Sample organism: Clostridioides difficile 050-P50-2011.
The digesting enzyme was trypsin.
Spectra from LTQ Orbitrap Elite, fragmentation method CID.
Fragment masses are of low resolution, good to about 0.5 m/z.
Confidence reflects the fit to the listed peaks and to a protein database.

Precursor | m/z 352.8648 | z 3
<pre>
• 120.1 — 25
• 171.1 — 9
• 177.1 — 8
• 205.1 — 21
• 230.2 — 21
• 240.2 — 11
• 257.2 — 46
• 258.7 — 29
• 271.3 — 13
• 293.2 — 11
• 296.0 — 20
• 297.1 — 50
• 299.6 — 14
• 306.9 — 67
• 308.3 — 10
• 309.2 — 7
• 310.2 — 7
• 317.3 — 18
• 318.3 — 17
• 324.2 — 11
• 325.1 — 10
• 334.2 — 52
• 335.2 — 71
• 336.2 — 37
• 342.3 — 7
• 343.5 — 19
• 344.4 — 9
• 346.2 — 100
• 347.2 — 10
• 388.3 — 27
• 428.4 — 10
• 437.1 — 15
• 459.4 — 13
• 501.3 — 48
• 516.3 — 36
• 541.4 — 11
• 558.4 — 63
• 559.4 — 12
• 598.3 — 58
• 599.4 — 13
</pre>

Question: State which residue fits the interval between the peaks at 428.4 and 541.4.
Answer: A gap of 113.0 fits leucine or isoleucine (L/I), residue mass 113.1.

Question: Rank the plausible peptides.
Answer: LGQEIGLGNR 0.99

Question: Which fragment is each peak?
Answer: 171.1: b2, 230.2: y4^2+, 258.7: y5^2+, 271.3: a3 or b5^2+, 299.6: b6^2+, 346.2: y3, 428.4: b4, 459.4: y4, 516.3: y5, 541.4: b5, 598.3: b6, 599.4: b6 M+1

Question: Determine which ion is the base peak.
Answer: The ion y3 accounts for m/z 346.2: the last 3 residues (GNR), charge 1+.

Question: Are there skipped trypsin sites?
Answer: None present.

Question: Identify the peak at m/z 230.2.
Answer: The identity of the m/z 230.2 peak is y4^2+: the last 4 residues (LGNR), charge 2+.

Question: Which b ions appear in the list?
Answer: b2, b4, b5 and b6.